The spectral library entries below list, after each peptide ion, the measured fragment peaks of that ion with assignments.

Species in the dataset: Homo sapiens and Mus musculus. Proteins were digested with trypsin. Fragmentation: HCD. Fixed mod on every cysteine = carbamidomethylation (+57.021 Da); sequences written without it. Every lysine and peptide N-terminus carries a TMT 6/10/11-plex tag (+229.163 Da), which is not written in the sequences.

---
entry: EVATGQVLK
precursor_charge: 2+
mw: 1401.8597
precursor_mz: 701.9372
mz: [173.149, 175.118, 175.156, 176.159, 186.152, 188.159, 230.170, 248.180, 273.212, 287.135, 301.207, 331.218, 345.197, 359.213, 376.275, 430.286, 458.281, 464.780, 489.360, 501.321, 529.317, 579.383, 587.369, 588.427, 602.368, 630.367, 635.341, 661.370, 669.359, 669.873, 670.379, 671.869, 672.373, 679.924, 687.388, 692.926, 693.427, 694.867, 699.454, 704.415, 712.380, 716.479, 720.894, 726.367, 726.869, 754.371, 773.508, 787.452, 815.446, 874.554, 883.450, 886.517, 898.482, 914.513, 945.590, 995.562, 1027.595, 1044.656, 1045.631, 1173.694, 1184.630, 1244.733, 1245.735, 1248.743]
RelativeIntensity: [4.6, 5.9, 5.3, 5.4, 3.7, 6.6, 100.0, 14.0, 5.3, 5.7, 4.5, 25.9, 22.8, 71.8, 54.9, 14.3, 42.0, 5.2, 38.9, 5.1, 36.5, 4.9, 4.6, 16.7, 5.2, 17.4, 6.4, 3.9, 5.1, 5.4, 66.8, 4.7, 4.8, 5.6, 13.5, 7.8, 9.3, 3.8, 3.7, 8.7, 7.3, 7.5, 5.7, 7.6, 10.2, 5.0, 21.1, 9.5, 42.6, 22.5, 5.4, 4.8, 4.7, 26.3, 26.5, 18.9, 13.2, 15.6, 6.8, 7.8, 4.3, 20.6, 37.3, 22.8]
assignment: [null, null, null, null, null, null, "tag ion", null, null, "int TGQ", null, "a1", null, "b1", "y1", "a2", "b2", null, "y2", "a3", "b3", null, null, "y3", "a4", "b4", null, null, null, null, null, null, null, null, "b5", "parent-H2O++", "parent-NH3++", null, "y4-NH3", null, null, "y4", null, null, null, null, "y5", "a6", "b6", "y6", null, "a7", null, "b7", "y7", null, "b8", "y8", null, null, null, null, null, null]
ID confidence: very strong